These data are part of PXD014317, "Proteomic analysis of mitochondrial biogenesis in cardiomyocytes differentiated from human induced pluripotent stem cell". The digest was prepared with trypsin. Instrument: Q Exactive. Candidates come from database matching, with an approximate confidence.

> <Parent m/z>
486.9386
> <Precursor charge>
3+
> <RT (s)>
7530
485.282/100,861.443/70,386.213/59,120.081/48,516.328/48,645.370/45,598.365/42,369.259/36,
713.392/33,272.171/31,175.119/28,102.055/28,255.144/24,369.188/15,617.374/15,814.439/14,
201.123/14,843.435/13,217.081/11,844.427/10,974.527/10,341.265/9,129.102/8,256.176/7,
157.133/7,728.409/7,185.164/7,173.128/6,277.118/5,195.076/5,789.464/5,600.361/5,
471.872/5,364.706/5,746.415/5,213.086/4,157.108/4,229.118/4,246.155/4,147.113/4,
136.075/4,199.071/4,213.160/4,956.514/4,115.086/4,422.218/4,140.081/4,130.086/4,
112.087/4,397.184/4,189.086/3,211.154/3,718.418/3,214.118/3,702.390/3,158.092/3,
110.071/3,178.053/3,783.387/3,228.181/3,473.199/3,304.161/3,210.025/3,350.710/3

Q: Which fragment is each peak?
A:
175.12 → y1
272.17 → y2
386.21 → y3
485.28 → y4
598.37 → y5
713.39 → y6
814.44 → y7
256.18 → b2
369.26 → b3
516.33 → b4
645.37 → b5
746.42 → b6
861.44 → b7
974.53 → b8
157.11 → y1-H2O
158.09 → y1-NH3
255.14 → y2-NH3
369.19 → y3-NH3
120.08 → b2-NH3²⁺
728.41 → b6-H2O
364.71 → b6-H2O²⁺
843.44 → b7-H2O
422.22 → b7-H2O²⁺
956.51 → b8-H2O
228.18 → a2
341.27 → a3
617.37 → a5
718.42 → a6
185.16 → internal VL-CO
189.09 → internal TD-CO
199.07 → internal TD-H2O
201.12 → internal DL-CO
213.16 → internal VL
214.12 → internal VN
217.08 → internal TD
229.12 → internal DL
277.12 → internal FE
102.06 → immonium E
112.09 → immonium R-NH3

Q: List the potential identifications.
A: RVLFETDLVNPR (prob. 99%)

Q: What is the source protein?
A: Nidogen-1 (NID1, P14543, Homo sapiens), residues 1056 to 1067.

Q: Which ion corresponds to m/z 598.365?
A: The peak at m/z 598.365 is the ion y5, which here means the last 5 residues (LVNPR), charge 1+.

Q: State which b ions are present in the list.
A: b2, b3, b4, b5, b6, b7 and b8.